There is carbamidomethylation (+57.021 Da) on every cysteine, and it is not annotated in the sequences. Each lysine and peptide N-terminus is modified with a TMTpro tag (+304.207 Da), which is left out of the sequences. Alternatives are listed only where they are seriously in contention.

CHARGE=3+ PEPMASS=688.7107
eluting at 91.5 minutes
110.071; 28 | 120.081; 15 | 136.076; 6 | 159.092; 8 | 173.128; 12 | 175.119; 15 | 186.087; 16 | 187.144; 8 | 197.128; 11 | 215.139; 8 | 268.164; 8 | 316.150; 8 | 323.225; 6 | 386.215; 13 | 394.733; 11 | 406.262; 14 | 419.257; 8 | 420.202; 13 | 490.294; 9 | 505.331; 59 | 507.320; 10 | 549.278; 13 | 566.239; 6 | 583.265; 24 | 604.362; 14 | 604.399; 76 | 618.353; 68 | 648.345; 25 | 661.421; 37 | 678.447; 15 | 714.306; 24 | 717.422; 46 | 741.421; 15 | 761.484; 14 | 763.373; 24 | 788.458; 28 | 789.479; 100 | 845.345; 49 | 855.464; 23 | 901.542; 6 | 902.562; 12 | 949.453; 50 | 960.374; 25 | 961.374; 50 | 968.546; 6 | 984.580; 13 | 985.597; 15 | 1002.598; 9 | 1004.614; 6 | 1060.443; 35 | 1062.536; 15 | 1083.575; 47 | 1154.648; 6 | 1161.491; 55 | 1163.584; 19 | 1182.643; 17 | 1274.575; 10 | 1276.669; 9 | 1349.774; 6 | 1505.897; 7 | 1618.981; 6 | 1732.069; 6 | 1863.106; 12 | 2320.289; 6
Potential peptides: {"NAQVALTIWDVYGPGR": "99%"}
Mods: only the fixed ones
Chemical formula: C88[13C]7H147N23[15N]2O26
Theoretical neutral mass: 2063.1125 Da
Intensity explained: 29%
Cleavages seen: 13 of 15
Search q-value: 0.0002
Neutral mass: 2063.110 Da
Stretches of unproven order: G13-G15
Fragment ions: y(1) at 175.119, y(4) at 386.215, y(5) at 549.278, y(6) at 648.345, y(7) at 763.373, y(8) at 949.453, y(9) at 1062.536, y(10) at 1163.584, y(11) at 1276.669, b(1) at 419.257, b(2) at 490.294, b(3) at 618.353, b(4) at 717.422, b(5) at 788.458, b(6) at 901.542, b(7) at 1002.598, b(7)-H2O at 984.580, imm(Y) at 136.076, imm(W) at 159.092
Likely interfering peptide: TVVGQITVDMMYGGMR [z=3] - y(4) at 420.202, b(2) at 505.331, y(5) at 583.265, b(3) at 604.399, b(4) at 661.421, y(6) at 714.306, b(5) at 789.479, y(7) at 845.345, b(6) at 902.562, y(8) at 960.374

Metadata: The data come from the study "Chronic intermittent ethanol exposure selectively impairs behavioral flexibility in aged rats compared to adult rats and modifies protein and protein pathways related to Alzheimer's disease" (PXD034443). The sample analysed here came from Rattus norvegicus. Experimental condition: material: hippocampus; time: aged (70 weeks old at start); tmt mix: ethanol gavage and water gavage rats; fraction: 12. Protein digestion was performed with trypsin. Tandem mass spectra were obtained on Q Exactive HF.